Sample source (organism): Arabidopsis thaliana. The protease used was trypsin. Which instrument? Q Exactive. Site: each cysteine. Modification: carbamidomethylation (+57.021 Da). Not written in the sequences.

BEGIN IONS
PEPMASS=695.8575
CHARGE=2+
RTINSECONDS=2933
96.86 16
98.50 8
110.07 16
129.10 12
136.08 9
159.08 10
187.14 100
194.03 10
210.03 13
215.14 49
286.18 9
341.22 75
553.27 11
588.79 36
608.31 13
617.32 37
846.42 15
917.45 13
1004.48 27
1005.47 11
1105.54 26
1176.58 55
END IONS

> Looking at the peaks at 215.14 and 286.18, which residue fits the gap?
With a residue mass of 71.04, alanine (A) matches the gap of 71.04.

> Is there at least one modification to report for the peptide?
No.

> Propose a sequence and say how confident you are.
TIATSATHYNGVR - 99%

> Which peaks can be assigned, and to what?
y5	608.31
y7	846.42
y9	1004.48
y10	1105.54
y10(2+)	553.27
y11	1176.58
y11(2+)	588.79
b2	215.14
b3	286.18
a2	187.14
int. SA	159.08
imm. H	110.07
imm. Y	136.08

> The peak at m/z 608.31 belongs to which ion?
m/z 608.31 is y5: the last 5 residues (YNGVR), charge 1+.

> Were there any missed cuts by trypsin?
Zero missed sites.